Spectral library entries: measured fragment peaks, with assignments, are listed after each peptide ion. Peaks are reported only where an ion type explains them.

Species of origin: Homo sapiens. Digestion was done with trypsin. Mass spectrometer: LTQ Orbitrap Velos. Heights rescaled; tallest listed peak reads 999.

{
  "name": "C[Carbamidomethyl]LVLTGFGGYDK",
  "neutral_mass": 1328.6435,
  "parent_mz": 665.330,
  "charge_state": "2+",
  "mz": [120.081,129.102,130.087,133.043,136.076,147.113,159.077,177.103,185.165,205.098,213.160,215.140,244.129,246.127,256.111,262.141,274.122,278.115,279.098,345.195,355.182,373.190,393.141,425.202,482.224,539.245,686.317,743.334,844.383,957.471],
  "intensity": [161,87,39,143,116,81,11,14,43,26,26,12,14,999,15,109,369,30,14,37,14,211,31,42,67,131,69,128,129,96],
  "label": ["immonium F","y1-H2O","y1-NH3","a1","immonium Y","y1","internal TG","internal GF-CO","internal LV-CO","internal GF","internal LV","internal LT","y2-H2O","a2","b2-H2O","y2","b2","internal GGY","internal YD","a3","b3-H2O","b3","internal GGYD","y3","y4","y5","y6","y7","y8","y9"]
}
Est. probability: 99%

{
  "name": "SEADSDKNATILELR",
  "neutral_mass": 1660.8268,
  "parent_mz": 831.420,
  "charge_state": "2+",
  "mz": [158.092,175.119,187.071,189.086,203.065,217.082,243.132,244.129,271.175,274.102,288.118,288.202,313.150,331.160,385.135,389.129,400.218,403.143,417.245,529.321,530.328,621.843,630.352,643.413,687.864,723.382,744.460,815.497,822.415,822.911,847.345,911.533,912.518,929.539,1040.606,1057.637,1172.664,1259.694,1374.731,1445.757],
  "intensity": [118,458,133,541,72,928,41,77,106,80,161,752,51,32,72,118,48,150,180,87,329,76,116,286,68,147,489,819,53,123,69,50,96,999,60,465,277,298,182,123],
  "label": ["y1-NH3","y1","internal AD","a2","internal DS","b2","internal LE","internal DK","y2-NH3","internal ADS","b3","y2","internal SDK-H2O","internal SDK","b4-H2O","internal ADSD","y3-NH3","b4","y3","y9++","y4","y11-NH3++","y11++","y5","y12++","y13++","y6","y7","prec-H2O++","prec-NH3++","b8","y8-H2O","y8-NH3","y8","y9-NH3","y9","y10","y11","y12","y13"]
}
Est. probability: 99%

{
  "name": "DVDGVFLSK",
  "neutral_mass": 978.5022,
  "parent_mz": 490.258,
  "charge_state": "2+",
  "mz": [72.082,84.081,86.097,88.040,120.081,129.102,130.086,147.112,173.055,187.107,215.102,216.133,233.165,234.144,261.159,272.123,304.165,347.228,419.192,494.294,650.382,765.415],
  "intensity": [365,39,151,56,124,86,22,65,21,999,90,33,34,159,25,204,30,73,64,74,34,58],
  "label": ["immonium V","immonium K-NH3","immonium L/I","a1","immonium F","y1-H2O","y1-NH3","y1","internal DG","a2","b2","y2-H2O","internal FL-CO","y2","internal FL","internal VDG","internal GVF","y3","internal DGVF","y4","y6","y7"]
}
Est. probability: 99%